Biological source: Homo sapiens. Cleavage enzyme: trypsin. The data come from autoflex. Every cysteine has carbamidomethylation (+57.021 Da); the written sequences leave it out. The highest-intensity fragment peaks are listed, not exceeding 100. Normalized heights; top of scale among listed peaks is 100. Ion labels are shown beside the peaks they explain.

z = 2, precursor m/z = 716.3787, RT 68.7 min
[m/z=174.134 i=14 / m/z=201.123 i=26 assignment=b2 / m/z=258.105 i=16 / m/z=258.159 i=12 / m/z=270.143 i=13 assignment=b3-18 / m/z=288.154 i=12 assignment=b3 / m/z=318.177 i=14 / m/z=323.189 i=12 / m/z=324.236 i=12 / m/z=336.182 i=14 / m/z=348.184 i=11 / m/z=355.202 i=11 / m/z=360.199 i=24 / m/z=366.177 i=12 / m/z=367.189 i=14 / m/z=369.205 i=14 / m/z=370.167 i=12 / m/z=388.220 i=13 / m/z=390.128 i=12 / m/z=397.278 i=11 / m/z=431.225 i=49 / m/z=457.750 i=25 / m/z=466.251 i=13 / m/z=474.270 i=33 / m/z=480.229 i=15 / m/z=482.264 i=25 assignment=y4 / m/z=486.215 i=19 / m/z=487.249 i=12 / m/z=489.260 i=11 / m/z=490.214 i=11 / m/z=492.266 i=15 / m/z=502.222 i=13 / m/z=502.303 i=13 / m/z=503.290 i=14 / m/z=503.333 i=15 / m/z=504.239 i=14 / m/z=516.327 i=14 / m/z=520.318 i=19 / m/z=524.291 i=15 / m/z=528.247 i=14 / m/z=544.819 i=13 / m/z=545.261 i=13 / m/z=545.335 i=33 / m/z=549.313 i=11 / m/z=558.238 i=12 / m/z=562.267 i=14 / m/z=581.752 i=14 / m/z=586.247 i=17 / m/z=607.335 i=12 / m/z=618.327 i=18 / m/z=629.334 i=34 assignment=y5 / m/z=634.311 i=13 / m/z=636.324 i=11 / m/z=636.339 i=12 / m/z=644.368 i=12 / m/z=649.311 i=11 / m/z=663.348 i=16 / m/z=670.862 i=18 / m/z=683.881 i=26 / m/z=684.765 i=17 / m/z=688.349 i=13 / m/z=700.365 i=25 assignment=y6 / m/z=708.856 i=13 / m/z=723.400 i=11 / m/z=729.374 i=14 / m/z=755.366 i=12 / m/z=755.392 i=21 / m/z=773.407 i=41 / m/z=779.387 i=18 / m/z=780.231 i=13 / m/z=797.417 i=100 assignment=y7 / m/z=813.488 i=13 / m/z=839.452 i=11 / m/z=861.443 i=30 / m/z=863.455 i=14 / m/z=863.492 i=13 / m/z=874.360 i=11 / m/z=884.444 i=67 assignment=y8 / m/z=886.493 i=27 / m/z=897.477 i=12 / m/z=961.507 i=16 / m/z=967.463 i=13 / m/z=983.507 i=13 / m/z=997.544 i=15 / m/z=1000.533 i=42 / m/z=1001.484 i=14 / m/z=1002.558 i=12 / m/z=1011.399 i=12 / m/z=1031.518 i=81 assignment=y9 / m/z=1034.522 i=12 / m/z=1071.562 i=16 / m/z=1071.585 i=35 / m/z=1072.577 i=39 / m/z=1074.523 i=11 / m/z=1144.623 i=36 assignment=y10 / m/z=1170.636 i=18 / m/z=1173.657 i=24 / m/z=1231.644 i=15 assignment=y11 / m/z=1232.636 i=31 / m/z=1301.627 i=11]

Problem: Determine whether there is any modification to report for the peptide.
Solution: Modifications to report: none.

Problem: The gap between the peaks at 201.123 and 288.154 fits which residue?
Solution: The spacing comes out at 87.031. That corresponds to serine (S), residue mass 87.032.

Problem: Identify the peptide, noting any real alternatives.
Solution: TVSLFSPAFYTAK
Reliability: high

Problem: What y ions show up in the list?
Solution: y4, y5, y6, y7, y8, y9, y10 and y11.

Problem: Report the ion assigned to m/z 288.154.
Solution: mz=288.154; ion=b3; description=the first 3 residues (TVS), charge 1+

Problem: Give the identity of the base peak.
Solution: At m/z 797.417: y7, corresponding to the last 7 residues (PAFYTAK), charge 1+.